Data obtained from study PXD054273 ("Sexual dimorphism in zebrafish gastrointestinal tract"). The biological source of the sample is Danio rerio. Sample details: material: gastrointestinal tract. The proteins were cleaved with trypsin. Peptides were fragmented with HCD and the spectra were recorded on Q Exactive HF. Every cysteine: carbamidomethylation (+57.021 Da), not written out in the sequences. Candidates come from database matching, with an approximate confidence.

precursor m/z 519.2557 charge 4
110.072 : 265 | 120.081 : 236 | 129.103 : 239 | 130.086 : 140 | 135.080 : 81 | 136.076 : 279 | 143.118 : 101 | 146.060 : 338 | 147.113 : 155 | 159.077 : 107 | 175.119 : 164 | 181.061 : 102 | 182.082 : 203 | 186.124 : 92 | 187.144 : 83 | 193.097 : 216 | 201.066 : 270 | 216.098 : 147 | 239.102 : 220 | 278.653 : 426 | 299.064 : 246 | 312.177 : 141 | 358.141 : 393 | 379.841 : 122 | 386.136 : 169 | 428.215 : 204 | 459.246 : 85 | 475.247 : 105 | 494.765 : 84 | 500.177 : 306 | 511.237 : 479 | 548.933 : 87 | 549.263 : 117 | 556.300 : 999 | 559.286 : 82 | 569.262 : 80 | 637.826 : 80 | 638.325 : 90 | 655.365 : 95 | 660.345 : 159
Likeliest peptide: SQTLHFDGAESQIHAGFTK
Confidence: high, 90%
Other possibilities: none
Molecular formula: C91H136N26O30
Calculated monoisotopic mass: 2072.9916 Da
Precursor mass error: +1.0 ppm
Bond coverage: 6 of 18
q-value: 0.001
Protein: Serpin B6 (serpinb1l3, Q7T309)
Protein's organism: Danio rerio
Termini: one end was not made by the enzyme
Residues the ladder does not order: S1-Q2, T3-L4, H5-A9, S11-I13, H14-T18
Ions assigned: 110.072 [immonium H]; 129.103 [y1-H2O]; 120.081 [immonium F]; 660.345 [y6]; 147.113 [y1]; 216.098 [b2]; 130.086 [y1-NH3]; 549.263 [y15^3 iso1]; 548.933 [y15^3]; 494.765 [y9^2]; 559.286 [y10^2]